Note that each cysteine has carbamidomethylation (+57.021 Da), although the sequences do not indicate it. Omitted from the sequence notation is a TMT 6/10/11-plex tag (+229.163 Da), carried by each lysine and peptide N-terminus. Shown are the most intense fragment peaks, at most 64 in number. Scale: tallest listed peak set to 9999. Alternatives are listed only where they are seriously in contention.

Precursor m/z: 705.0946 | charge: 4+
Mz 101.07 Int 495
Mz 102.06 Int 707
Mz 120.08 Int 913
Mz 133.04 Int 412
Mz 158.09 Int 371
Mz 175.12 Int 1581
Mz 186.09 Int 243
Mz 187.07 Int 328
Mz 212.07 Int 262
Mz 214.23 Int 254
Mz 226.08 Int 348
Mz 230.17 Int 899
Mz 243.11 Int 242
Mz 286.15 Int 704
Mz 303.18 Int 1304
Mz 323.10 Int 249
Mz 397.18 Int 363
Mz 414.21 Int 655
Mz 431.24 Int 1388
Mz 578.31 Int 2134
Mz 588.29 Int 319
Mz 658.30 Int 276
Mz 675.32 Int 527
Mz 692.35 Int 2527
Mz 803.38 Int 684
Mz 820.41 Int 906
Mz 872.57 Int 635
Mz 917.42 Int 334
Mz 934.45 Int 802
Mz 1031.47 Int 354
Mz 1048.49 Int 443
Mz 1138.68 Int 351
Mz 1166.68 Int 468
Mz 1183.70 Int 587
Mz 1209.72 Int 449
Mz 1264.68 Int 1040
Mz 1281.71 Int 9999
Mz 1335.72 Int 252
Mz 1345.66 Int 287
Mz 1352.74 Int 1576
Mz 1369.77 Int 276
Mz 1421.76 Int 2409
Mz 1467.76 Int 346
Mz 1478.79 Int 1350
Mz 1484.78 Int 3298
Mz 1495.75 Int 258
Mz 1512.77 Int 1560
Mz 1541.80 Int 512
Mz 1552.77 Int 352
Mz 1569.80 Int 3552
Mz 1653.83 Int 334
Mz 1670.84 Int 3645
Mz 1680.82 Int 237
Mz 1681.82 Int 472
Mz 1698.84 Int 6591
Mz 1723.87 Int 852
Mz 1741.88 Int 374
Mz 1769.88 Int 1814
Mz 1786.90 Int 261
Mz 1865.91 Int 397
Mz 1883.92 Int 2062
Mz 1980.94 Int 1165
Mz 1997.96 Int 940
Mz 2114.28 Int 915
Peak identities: y1 +R at 175.12 | y2 +Q at 303.18 | y3 +Q at 431.24 | y4 +F at 578.31 | y5 +N at 692.35 | y6 +Q at 820.41 | y7 +N at 934.45 | y8 +N at 1048.49 | b3 +RKE at 872.57 | b5 +YM at 1166.68 | b6 +D at 1281.71 | b7 +A at 1352.74 | b8 +C at 1512.77 | b9 +G at 1569.80 | b10 +E at 1698.84 | b11 +A at 1769.88 | b12 +N at 1883.92 | b13 +N at 1997.96 | y1-NH3 at 158.09 | y2-NH3 at 286.15 | y3-NH3 at 414.21 | y5-NH3 at 675.32 | y6-NH3 at 803.38 | y7-NH3 at 917.42 | y8-NH3 at 1031.47 | b6-NH3 at 1264.68 | b7-NH3 at 1335.72 | b8-NH3 at 1495.75 | b9-NH3 at 1552.77 | b10-H2O at 1680.82 | b10-NH3 at 1681.82 | b12-H2O at 1865.91 | b13-NH3 at 1980.94 | a5 at 1138.68 | a8 at 1484.78 | a9 at 1541.80 | a10 at 1670.84 | a11 at 1741.88 | internal AN at 186.09 | internal DA at 187.07 | internal NQ at 243.11 | immonium Q at 101.07 | immonium E at 102.06 | immonium F at 120.08 | immonium C(cam) at 133.04 | whole tag at 230.17
Likeliest peptide: RKEYMDACGEANNQNFQQR [0.99]
Modified residues: only the fixed ones
Formula: C111[13C]8H187N35[15N]2O38S2
Monoisotopic mass: 2816.3488 Da
Precursor mass error: +0.2 ppm
Cleavages seen: 15 of 18
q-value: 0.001
Species: Homo sapiens
Observed mass: 2816.349 Da
Residues the ladder does not order: R1-E3, Y4-M5

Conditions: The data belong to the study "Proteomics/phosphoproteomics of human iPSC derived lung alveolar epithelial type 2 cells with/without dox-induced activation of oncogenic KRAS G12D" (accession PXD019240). Sample: Homo sapiens. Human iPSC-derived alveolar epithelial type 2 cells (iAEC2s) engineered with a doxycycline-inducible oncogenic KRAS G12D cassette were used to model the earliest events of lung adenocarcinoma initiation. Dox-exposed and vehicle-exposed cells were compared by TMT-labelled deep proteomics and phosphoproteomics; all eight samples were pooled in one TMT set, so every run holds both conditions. Recorded for this sample: strain: iPSC line with NKX2-1 GFP and SFTPC tdTomato reporters; material: iPSC-derived alveolar epithelial type 2 cells; genotype: doxycycline-inducible KRAS G12D in AAVS1; extract: whole proteome; tmt mix: doxycycline vs vehicle. Digestion: trypsin. The instrument was Q Exactive HF-X. Fragment m/z values are singly charged equivalents where a charge could be assigned, and as recorded otherwise.